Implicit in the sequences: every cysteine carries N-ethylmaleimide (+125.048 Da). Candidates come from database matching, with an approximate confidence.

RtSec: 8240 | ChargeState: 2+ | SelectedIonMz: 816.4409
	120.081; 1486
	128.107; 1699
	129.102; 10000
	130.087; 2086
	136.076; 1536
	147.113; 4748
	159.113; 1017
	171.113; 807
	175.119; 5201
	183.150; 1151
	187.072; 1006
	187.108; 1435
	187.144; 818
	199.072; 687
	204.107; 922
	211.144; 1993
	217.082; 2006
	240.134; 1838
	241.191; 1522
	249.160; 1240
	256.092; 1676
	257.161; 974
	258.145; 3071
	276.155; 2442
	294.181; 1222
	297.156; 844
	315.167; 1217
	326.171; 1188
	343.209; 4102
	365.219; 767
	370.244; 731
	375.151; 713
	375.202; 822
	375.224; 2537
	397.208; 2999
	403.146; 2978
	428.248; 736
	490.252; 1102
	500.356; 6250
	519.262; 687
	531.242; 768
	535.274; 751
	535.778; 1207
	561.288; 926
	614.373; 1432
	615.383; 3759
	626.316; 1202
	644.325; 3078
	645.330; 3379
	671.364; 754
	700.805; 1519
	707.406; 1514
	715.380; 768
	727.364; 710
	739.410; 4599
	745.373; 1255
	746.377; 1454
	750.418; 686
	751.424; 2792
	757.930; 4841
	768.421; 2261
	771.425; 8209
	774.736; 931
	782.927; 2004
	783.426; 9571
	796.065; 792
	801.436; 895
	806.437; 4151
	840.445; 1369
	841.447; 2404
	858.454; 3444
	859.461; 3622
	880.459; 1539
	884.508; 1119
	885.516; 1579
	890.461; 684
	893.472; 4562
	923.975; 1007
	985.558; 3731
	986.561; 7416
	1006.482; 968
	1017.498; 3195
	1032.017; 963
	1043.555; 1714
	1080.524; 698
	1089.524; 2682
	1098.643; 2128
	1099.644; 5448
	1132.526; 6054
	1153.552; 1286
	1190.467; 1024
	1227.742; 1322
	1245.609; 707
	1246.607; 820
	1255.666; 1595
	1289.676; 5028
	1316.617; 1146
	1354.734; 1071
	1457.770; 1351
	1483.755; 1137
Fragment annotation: y1 +R at 175.119, y4 +IIV at 500.356, y5 +D at 615.383, y7 +YD at 893.472, y11 at 1289.676, b2 +SV at 187.108, b3 +R at 343.209, b7 at 739.410, b9 +YD at 1017.498, b10 +D at 1132.526, b11 +I at 1245.609, b13 +IV at 1457.770, y2-NH3 at 257.161, y3-NH3 at 370.244, a2 at 159.113, int. PAID at 397.208, immonium Y at 136.076, b11 isotope at 1246.607
Match: SVRPAIDYDDIIVR [99%]
Mods: none; Elemental formula: C72H118N20O23; Calculated monoisotopic mass: 1630.8679 Da; Precursor error: -0.4 ppm; Explained intensity: 25%; Bond coverage: 7 of 13; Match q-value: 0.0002; Protein match: LD43724p (Mink, Q9VC08); Organism: Drosophila melanogaster; Precursor neutral mass: 1630.867 Da; Order not shown by the fragments: S1-V2, P4-D7, Y8-D9, I12-V13

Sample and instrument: Species of origin: Drosophila melanogaster. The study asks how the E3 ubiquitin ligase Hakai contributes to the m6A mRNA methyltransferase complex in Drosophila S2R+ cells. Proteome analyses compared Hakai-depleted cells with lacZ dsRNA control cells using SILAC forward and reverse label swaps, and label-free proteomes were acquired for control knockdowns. Experimental condition: strain: S2R+; material: cells; genotype: control knockdown (lacZ dsRNA). Proteolysis was carried out with trypsin. Tandem mass spectra were obtained on Q Exactive Plus by means of HCD fragmentation.